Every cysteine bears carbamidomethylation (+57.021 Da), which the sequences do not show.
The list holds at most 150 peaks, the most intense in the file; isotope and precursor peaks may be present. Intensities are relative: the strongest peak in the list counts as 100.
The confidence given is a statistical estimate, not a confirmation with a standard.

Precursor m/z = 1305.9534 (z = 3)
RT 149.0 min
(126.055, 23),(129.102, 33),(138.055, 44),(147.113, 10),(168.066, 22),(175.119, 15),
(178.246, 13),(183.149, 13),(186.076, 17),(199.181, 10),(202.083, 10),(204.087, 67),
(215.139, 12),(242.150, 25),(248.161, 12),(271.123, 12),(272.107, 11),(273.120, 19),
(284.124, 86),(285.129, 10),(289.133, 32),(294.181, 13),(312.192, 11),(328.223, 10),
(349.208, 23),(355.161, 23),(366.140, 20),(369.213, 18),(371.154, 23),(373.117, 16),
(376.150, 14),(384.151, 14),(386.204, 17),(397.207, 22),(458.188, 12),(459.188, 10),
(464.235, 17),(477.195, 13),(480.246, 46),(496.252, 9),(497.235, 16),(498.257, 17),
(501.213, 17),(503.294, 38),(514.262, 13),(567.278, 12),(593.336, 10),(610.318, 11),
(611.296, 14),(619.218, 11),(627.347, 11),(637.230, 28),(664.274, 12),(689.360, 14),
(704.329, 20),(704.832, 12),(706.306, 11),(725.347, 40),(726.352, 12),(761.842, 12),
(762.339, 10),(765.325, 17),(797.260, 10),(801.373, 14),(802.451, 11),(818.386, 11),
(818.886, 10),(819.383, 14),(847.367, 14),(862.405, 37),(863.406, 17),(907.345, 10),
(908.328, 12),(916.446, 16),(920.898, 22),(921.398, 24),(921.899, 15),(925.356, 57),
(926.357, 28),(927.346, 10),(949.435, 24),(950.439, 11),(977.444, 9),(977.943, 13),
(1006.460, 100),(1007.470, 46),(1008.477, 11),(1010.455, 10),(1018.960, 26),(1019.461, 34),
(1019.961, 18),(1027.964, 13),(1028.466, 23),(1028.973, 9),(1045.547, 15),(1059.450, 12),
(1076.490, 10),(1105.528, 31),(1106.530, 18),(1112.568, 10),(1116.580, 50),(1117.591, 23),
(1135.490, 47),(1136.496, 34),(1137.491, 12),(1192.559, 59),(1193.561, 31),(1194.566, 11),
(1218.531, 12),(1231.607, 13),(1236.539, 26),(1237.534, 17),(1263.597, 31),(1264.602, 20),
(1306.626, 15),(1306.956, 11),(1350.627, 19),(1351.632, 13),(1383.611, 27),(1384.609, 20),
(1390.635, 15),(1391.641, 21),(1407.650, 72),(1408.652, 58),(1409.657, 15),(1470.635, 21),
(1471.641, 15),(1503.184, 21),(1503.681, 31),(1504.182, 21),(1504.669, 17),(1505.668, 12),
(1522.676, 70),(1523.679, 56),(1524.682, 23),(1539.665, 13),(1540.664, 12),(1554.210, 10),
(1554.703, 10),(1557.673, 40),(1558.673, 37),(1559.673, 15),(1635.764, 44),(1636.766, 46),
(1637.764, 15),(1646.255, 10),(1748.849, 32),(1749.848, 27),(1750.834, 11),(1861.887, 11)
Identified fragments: 147.113 = y1, 248.161 = y2, 349.208 = y3, 464.235 = y4, 725.347 = y6, 862.405 = y7, 949.435 = y8, 1006.460 = y9, 1105.528 = y10, 1192.559 = y11, 1263.597 = y12, 1350.627 = y13, 1407.650 = y14, 704.329 = y14²⁺, 1522.676 = y15, 761.842 = y15²⁺, 1635.764 = y16, 818.386 = y16²⁺, 1748.849 = y17, 289.133 = b2, 501.213 = b4, 664.274 = b5, 765.325 = b6, 925.356 = b7, 1135.490 = b9, 1236.539 = b10, 1383.611 = b11, 1470.635 = b12, 1557.673 = b13, 920.898 = b16²⁺, 977.444 = b17²⁺, 1027.964 = b18²⁺, 129.102 = y1-H2O, 1390.635 = y14-NH3, 271.123 = b2-H2O, 272.107 = b2-NH3, 907.345 = b7-H2O, 908.328 = b7-NH3, 1218.531 = b10-H2O, 1539.665 = b13-H2O, 1018.960 = b18-H2O²⁺, 215.139 = internal-IT, 284.124 = internal-PAD, 294.181 = internal-PIT-H2O, 312.192 = internal-PIT, 328.223 = internal-ITI, 371.154 = internal-SPAD, 373.117 = internal-CPD, 376.150 = internal-PDY, 397.207 = internal-PADI, 477.195 = internal-PDYT, 498.257 = internal-PADIT, 637.230 = internal-PDYTC, 285.129 = internal-PAD 13C, 704.832 = y14²⁺ 13C, 726.352 = y6 13C, 762.339 = y15²⁺ 13C, 818.886 = y16²⁺ 13C, 819.383 = y16²⁺ 13C2, 863.406 = y7 13C, 921.398 = b16²⁺ 13C, 921.899 = b16²⁺ 13C2, 926.357 = b7 13C, 950.439 = y8 13C, 977.943 = b17²⁺ 13C, 1007.470 = y9 13C, 1008.477 = y9 13C2, 1019.461 = b18-H2O²⁺ 13C, 1019.961 = b18-H2O²⁺ 13C2, 1028.466 = b18²⁺ 13C, 1028.973 = b18²⁺ 13C2, 1106.530 = y10 13C, 1136.496 = b9 13C, 1137.491 = b9 13C2, 1193.561 = y11 13C, 1194.566 = y11 13C2, 1237.534 = b10 13C, 1264.602 = y12 13C, 1351.632 = y13 13C, 1384.609 = b11 13C, 1391.641 = y14-NH3 13C, 1408.652 = y14 13C, 1409.657 = y14 13C2, 1471.641 = b12 13C, 1523.679 = y15 13C, 1524.682 = y15 13C2, 1540.664 = b13-H2O 13C, 1558.673 = b13 13C, 1559.673 = b13 13C2, 1636.766 = y16 13C, 1637.764 = y16 13C2, 1749.848 = y17 13C
Assignment: KCPDYTCPITFSSPADITILLDGSASVGSHNFDTTK, firm
Mods: only the fixed ones
Precursor mass error: +1.0 ppm
Matched intensity: 69%
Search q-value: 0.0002
Species: Homo sapiens

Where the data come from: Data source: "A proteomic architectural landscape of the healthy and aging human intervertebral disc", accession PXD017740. Sample species: Homo sapiens. Conditions of this sample: material: intervertebral disc; extract: 4M guanidine hydrochloride extract, tryptic peptides; fraction: high pH reversed-phase fraction 2. Peptides were generated by digestion with trypsin. The spectra come from Orbitrap Fusion Lumos, and fragmentation was by HCD.